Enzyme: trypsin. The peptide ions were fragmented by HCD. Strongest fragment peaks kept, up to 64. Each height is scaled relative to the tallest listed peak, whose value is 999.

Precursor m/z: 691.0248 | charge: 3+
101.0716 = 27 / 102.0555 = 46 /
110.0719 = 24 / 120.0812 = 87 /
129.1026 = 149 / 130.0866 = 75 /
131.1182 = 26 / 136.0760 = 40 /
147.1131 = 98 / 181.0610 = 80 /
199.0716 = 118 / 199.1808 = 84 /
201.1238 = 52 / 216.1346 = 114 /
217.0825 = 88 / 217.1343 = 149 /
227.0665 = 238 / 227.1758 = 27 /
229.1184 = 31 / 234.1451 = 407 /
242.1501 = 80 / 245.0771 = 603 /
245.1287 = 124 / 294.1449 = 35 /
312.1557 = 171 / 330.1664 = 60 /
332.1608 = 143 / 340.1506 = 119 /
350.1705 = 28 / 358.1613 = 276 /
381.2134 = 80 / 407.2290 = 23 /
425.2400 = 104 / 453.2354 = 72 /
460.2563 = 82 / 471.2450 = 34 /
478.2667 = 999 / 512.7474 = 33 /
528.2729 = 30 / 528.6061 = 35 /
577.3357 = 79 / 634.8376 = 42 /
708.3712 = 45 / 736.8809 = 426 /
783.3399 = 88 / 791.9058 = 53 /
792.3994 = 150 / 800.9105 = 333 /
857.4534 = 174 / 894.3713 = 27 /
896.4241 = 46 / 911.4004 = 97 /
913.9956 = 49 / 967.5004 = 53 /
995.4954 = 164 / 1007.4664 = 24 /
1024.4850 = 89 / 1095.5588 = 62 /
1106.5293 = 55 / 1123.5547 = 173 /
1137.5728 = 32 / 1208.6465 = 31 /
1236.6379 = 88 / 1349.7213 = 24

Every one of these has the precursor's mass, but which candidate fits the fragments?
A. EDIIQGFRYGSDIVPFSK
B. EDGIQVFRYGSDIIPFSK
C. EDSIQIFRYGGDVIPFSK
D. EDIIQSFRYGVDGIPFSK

Candidate A.

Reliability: 0.99
Peak annotations: 101.0716 imm. Q | 102.0555 a1 | 120.0812 imm. F | 129.1026 y1-H2O | 130.0866 y1-NH3 | 136.0760 imm. Y | 147.1131 y1 | 199.1808 internal-II-CO | 201.1238 internal-DI-CO | 216.1346 y2-H2O | 217.0825 a2 | 217.1343 internal-PF-CO | 227.0665 b2-H2O | 227.1758 internal-II | 229.1184 internal-DI | 234.1451 y2 | 242.1501 internal-IQ | 245.0771 b2 | 245.1287 internal-PF | 330.1664 a3 | 332.1608 internal-PFS | 340.1506 b3-H2O | 358.1613 b3 | 381.2134 y3 | 425.2400 internal-DIVP | 453.2354 b4-H2O | 460.2563 y4-H2O | 471.2450 b4 | 478.2667 y4 | 577.3357 y5 | 634.8376 y11^2 | 708.3712 y12^2 | 736.8809 y13^2 | 791.9058 y14-H2O^2 | 792.3994 y14-NH3^2 | 800.9105 y14^2 | 857.4534 y15^2 | 913.9956 y16^2